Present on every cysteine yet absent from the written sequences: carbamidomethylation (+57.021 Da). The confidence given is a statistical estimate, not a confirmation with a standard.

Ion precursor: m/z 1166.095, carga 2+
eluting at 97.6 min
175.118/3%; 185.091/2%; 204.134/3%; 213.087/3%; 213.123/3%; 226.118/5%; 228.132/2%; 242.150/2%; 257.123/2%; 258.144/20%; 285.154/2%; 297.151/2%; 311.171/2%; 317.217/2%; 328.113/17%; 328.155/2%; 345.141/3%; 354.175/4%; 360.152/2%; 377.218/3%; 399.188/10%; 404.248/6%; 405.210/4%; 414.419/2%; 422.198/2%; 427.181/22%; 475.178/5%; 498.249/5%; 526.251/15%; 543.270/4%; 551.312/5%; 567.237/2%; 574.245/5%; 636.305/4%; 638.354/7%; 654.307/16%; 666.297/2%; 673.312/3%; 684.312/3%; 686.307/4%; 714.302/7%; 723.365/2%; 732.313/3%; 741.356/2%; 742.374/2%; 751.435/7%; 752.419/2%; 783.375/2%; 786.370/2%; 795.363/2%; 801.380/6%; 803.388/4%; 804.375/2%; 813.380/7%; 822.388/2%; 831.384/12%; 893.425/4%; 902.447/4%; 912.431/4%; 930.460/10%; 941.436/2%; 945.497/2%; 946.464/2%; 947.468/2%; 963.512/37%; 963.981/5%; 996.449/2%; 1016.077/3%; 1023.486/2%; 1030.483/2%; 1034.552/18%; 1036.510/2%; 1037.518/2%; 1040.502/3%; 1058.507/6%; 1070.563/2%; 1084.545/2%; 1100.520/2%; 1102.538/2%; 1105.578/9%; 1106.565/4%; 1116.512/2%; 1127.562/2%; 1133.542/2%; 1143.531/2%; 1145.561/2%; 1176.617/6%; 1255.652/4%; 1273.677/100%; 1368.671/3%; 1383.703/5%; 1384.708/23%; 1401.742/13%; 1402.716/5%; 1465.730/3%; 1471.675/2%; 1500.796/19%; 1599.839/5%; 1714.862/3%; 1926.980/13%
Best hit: SGLFPDDVVQPAAAPDLSFSLGK, 99%
Mods: none
Monoisotopic mass: 2330.1794 Da
Share of listed intensity explained: 77%
Backbone bonds with an ion: 18 of 22
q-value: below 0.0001
Protein match: Myosin XVB (Myo15b, I7HPW8)
Residues: 2477-2499
Precursor neutral mass: 2330.175 Da
Marked peaks:
204.134 → y2
317.217 → y3
404.248 → y4
551.312 → y5
638.354 → y6
751.435 → y7
963.512 → y9
1034.552 → y10
1105.578 → y11
1176.617 → y12
1273.677 → y13
1401.742 → y14
1500.796 → y15
1599.839 → y16
1714.862 → y17
1926.980 → y19
963.981 → y19++
1037.518 → y20++
258.144 → b3
405.210 → b4
732.313 → b7
831.384 → b8
930.460 → b9
1058.507 → b10
1368.671 → b14
1465.730 → b15
945.497 → y9-H2O
1255.652 → y13-H2O
1383.703 → y14-H2O
1384.708 → y14-NH3
714.302 → b7-H2O
813.380 → b8-H2O
912.431 → b9-H2O
1040.502 → b10-H2O
377.218 → a4
803.388 → a8
185.091 → internal PD-CO
213.087 → internal PD
226.118 → internal QP
228.132 → internal VQ
297.151 → internal QPA
311.171 → internal PAAA
328.113 → internal PDD
360.152 → internal FPD
427.181 → internal PDDV
475.178 → internal FPDD
526.251 → internal PDDVV
654.307 → internal PDDVVQ

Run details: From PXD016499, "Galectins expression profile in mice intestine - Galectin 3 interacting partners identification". Sample: Mus musculus. Experimental condition: strain: C57BL/6; material: jejunum enterocytes. The proteins had been digested by trypsin. The experiment used HCD for fragmentation.